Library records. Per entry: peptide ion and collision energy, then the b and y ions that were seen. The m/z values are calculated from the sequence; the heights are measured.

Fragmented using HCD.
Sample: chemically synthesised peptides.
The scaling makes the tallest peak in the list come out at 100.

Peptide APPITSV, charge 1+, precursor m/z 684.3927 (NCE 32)
169.097 = 67 <b2>
205.118 = 2 <y2>
266.150 = 69 <b3>
306.166 = 8 <y3>
379.234 = 38 <b4>
480.282 = 30 <b5>
516.303 = 28 <y5>
567.314 = 10 <b6>
613.356 = 100 <y6>

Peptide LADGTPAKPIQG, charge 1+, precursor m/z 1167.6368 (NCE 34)
185.128 = 10 <b2>
204.098 = 53 <y2>
300.155 = 14 <b3>
317.182 = 7 <y3>
357.177 = 7 <b4>
414.235 = 100 <y4>
458.225 = 24 <b5>
542.330 = 73 <y5>
555.277 = 11 <b6>
613.367 = 4 <y6>
626.314 = 15 <b7>
710.420 = 81 <y7>
754.409 = 21 <b8>
811.467 = 4 <y8>
851.462 = 17 <b9>
868.489 = 12 <y9>
964.546 = 11 <b10>
983.516 = 5 <y10>
1092.605 = 6 <b11>

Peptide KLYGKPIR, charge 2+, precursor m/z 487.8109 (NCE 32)
175.119 = 7 <y1>
242.186 = 5 <b2>
367.221 = 14 <y6++>
385.256 = 15 <y3>
405.250 = 5 <b3>
423.763 = 12 <y7++>
570.372 = 36 <y5>
590.366 = 7 <b5>
733.436 = 100 <y6>
846.520 = 47 <y7>

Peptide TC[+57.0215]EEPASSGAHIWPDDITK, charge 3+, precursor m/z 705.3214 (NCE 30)
147.113 = 8 <y1>
248.160 = 13 <y2>
262.086 = 44 <b2>
361.245 = 6 <y3>
391.128 = 18 <b3>
476.271 = 7 <y4>
520.171 = 12 <b4>
562.790 = 3 <y9++>
591.298 = 1 <y5>
670.336 = 5 <y12++>
688.351 = 25 <y6>
713.852 = 8 <y13++>
749.370 = 7 <y14++>
797.897 = 100 <y15++>
862.418 = 13 <y16++>
874.430 = 23 <y7>
926.939 = 25 <y17++>
987.515 = 8 <y8>
1006.955 = 1 <y18++>
1124.573 = 7 <y9>
1195.611 = 1 <y10>
1252.632 = 2 <y11>
1426.696 = 1 <y13>

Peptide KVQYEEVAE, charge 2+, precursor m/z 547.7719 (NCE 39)
148.060 = 100 <y1>
219.098 = 53 <y2>
228.171 = 3 <b2>
356.229 = 11 <b3>
519.293 = 7 <b4>
648.335 = 12 <b5>
777.378 = 29 <b6>
876.446 = 8 <b7>
947.483 = 1 <b8>

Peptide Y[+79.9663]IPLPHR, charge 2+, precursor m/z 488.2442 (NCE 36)
175.119 = 22 <y1>
261.661 = 1 <y4++>
310.187 = 6 <y5++>
312.178 = 4 <y2>
357.121 = 6 <b2>
409.231 = 92 <y3>
522.315 = 10 <y4>
619.367 = 100 <y5>

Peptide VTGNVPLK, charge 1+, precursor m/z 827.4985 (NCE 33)
147.113 = 13 <y1>
201.123 = 8 <b2>
260.197 = 11 <y2>
357.250 = 100 <y3>
372.188 = 36 <b4>
456.318 = 8 <y4>
471.256 = 13 <b5>
568.309 = 3 <b6>
627.382 = 6 <y6>
681.393 = 1 <b7>
728.430 = 4 <y7>

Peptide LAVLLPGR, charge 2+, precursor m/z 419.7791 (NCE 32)
175.119 = 15 <y1>
185.128 = 68 <b2>
221.642 = 2 <y4++>
232.140 = 2 <y2>
284.197 = 28 <b3>
329.193 = 70 <y3>
397.281 = 4 <b4>
442.277 = 72 <y4>
555.361 = 100 <y5>
654.430 = 69 <y6>
725.467 = 34 <y7>

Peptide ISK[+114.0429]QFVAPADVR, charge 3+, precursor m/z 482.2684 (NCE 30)
175.119 = 8 <y1>
201.123 = 4 <b2>
274.187 = 69 <y2>
279.156 = 57 <y5++>
286.164 = 1 <b4++>
314.674 = 7 <y6++>
359.698 = 3 <b5++>
364.208 = 2 <y7++>
389.214 = 7 <y3>
409.232 = 2 <b6++>
437.743 = 2 <y8++>
460.251 = 14 <y4>
557.304 = 100 <y5>
571.320 = 5 <b4>
628.341 = 48 <y6>
718.388 = 16 <b5>
727.410 = 6 <y7>
817.457 = 5 <b6>
874.478 = 7 <y8>
888.494 = 2 <b7>

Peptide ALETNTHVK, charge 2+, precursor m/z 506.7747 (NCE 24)
147.113 = 9 <y1>
185.128 = 60 <b2>
246.181 = 7 <y2>
314.171 = 10 <b3>
350.193 = 1 <y6++>
383.240 = 4 <y3>
414.714 = 32 <y7++>
415.219 = 11 <b4>
471.256 = 29 <y8++>
484.288 = 5 <y4>
598.331 = 12 <y5>
699.378 = 47 <y6>
767.368 = 4 <b7>
828.421 = 100 <y7>
866.437 = 7 <b8>
941.505 = 1 <y8>

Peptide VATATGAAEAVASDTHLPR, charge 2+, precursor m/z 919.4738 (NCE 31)
171.113 = 15 <b2>
175.119 = 9 <y1>
272.172 = 68 <y2>
343.198 = 8 <b4>
385.256 = 15 <y3>
522.315 = 12 <y4>
572.304 = 18 <b7>
623.362 = 45 <y5>
643.341 = 12 <b8>
697.855 = 8 <y14++>
738.389 = 19 <y6>
748.379 = 13 <y15++>
772.384 = 25 <b9>
783.897 = 5 <y16++>
825.421 = 53 <y7>
834.421 = 12 <y17++>
843.421 = 12 <b10>
896.458 = 100 <y8>
995.527 = 61 <y9>
1066.564 = 62 <y10>
1195.607 = 56 <y11>
1266.644 = 55 <y12>
1337.681 = 24 <y13>
1394.702 = 41 <y14>
1495.750 = 22 <y15>
1566.787 = 5 <y16>

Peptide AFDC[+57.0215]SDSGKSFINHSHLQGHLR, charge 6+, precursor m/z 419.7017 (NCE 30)
175.119 = 59 <y1>
213.135 = 12 <y3++>
219.113 = 45 <b2>
241.645 = 7 <y4++>
288.203 = 34 <y2>
334.140 = 35 <b3>
362.217 = 26 <y6++>
400.211 = 23 <y10+++>
425.262 = 36 <y3>
430.746 = 13 <y7++>
437.906 = 12 <y11+++>
474.262 = 38 <y8++>
482.283 = 100 <y4>
494.170 = 8 <b4>
515.939 = 12 <y13+++>
542.792 = 40 <y9++>
599.813 = 63 <y10++>
606.655 = 21 <y16+++>
610.342 = 95 <y5>
656.355 = 39 <y11++>
723.426 = 52 <y6>
729.889 = 9 <y12++>
773.405 = 34 <y13++>
837.453 = 63 <y14++>
860.485 = 32 <y7>
947.517 = 26 <y8>